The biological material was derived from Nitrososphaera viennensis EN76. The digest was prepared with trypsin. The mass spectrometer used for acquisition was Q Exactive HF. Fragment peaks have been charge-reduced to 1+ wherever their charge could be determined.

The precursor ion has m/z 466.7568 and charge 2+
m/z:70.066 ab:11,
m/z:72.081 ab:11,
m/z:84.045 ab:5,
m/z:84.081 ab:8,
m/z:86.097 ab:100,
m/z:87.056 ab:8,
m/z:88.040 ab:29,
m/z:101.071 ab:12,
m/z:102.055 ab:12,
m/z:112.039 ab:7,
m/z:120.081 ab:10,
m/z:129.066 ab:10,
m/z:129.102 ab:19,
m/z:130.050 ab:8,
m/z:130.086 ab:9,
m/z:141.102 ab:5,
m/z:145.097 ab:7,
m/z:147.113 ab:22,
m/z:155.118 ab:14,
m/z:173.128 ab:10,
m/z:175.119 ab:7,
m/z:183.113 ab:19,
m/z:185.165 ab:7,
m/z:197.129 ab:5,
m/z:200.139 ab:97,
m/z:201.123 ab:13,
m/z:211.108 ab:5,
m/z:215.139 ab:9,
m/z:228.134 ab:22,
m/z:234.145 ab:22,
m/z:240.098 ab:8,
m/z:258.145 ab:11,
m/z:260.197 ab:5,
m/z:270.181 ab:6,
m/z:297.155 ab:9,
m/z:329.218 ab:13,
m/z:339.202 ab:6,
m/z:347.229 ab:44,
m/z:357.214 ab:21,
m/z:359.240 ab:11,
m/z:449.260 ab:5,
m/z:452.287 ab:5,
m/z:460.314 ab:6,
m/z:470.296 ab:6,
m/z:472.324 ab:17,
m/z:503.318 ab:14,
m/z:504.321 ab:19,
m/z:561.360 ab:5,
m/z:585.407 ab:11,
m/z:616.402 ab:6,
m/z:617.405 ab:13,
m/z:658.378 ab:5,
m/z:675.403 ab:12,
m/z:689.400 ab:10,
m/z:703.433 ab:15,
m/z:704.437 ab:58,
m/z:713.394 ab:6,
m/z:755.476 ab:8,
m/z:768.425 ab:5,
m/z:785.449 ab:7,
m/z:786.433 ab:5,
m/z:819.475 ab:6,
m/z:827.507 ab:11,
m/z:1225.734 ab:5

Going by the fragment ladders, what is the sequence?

The uncharged mass of the precursor at m/z 466.7568 (2+) is 931.499 Da.

y-ion ladder, read starting at the C-terminus, from H2O plus a proton (19.018):
y1 147.113: +128.095 = K
y2 260.197: +113.084 = L/I
y3 347.229: +87.032 = S
y4 460.314: +113.085 = L/I
y5 561.360: +101.046 = T
y6 675.403: +114.043 = N
MH+ minus the last y ion: 257.10 = a gap that may be A + W, or E + Q (this step gives no order)

So far the sequence reads [gap 257.10]NTLSLK, with masses in place of the unread parts. L stands for leucine or isoleucine, which have the same mass.

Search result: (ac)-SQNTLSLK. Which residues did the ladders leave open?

- (ac)-SQ: calculated 257.101, observed 257.10
Peptide mass: 931.497 Da (calculated).

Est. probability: 99%
Fragment matches: y1 = 147.113, y2 = 260.197, y3 = 347.229, y4 = 460.314, y5 = 561.360, y6 = 675.403, b1 = 130.050, y1-H2O = 129.102, y1-NH3 = 130.086, y3-H2O = 329.218, y6-NH3 = 658.378, y7-H2O = 785.449, y7-NH3 = 786.433, b2-H2O = 240.098, a1 = 102.055, immonium Q-NH3 = 84.045, immonium K-NH3 = 84.081, immonium L/I = 86.097, immonium N = 87.056, immonium Q = 101.071